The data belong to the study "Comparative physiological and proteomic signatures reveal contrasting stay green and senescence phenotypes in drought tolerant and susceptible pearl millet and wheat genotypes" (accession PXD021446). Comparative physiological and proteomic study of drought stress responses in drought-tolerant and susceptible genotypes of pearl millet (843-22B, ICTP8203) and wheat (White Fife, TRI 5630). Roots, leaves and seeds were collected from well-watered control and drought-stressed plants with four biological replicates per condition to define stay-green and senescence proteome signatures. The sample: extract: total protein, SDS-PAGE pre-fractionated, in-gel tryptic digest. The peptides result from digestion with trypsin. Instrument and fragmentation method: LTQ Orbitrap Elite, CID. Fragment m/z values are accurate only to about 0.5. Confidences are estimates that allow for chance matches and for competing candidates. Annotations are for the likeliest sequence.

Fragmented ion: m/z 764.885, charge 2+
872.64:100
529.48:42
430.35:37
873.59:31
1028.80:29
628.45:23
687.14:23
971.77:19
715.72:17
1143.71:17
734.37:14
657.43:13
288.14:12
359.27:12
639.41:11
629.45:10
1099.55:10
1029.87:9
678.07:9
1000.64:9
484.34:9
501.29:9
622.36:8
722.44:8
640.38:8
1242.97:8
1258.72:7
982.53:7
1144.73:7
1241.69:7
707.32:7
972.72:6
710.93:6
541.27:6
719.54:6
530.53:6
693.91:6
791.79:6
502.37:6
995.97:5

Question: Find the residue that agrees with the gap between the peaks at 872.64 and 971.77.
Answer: Between the peaks lies a gap of 99.13, matching valine (V), for which the residue mass is 99.07.

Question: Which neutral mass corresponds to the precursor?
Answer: Take the m/z, subtract 1.00728, multiply what remains by 2, and you get 1527.755 Da.

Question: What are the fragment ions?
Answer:
| m/z | ion |
|---|---|
| 288.14 | y2 |
| 359.27 | y3 |
| 430.35 | y4 |
| 529.48 | y5 |
| 628.45 | y6 |
| 872.64 | y8 |
| 971.77 | y9 |
| 1028.80 | y10 |
| 1143.71 | y11 |
| 1258.72 | y12 |
| 687.14 | y13(2+) |
| 501.29 | b5 |
| 657.43 | b7 |
| 1000.64 | b10 |
| 1099.55 | b11 |
| 678.07 | y13-H2O(2+) |
| 484.34 | b5-NH3 |
| 541.27 | b6-NH3 |
| 639.41 | b7-H2O |
| 982.53 | b10-H2O |
| 530.53 | y5+i |
| 629.45 | y6+i |
| 873.59 | y8+i |
| 972.72 | y9+i |
| 1029.87 | y10+i |
| 1144.73 | y11+i |

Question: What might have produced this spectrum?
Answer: GVNDDGVDEVVAALR (almost certain, 99%)

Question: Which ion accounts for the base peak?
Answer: It is y8 at m/z 872.64: the last 8 residues (DEVVAALR), charge 1+.

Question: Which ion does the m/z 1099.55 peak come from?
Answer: m/z 1099.55 is identified as b11, representing the first 11 residues (GVNDDGVDEVV), charge 1+.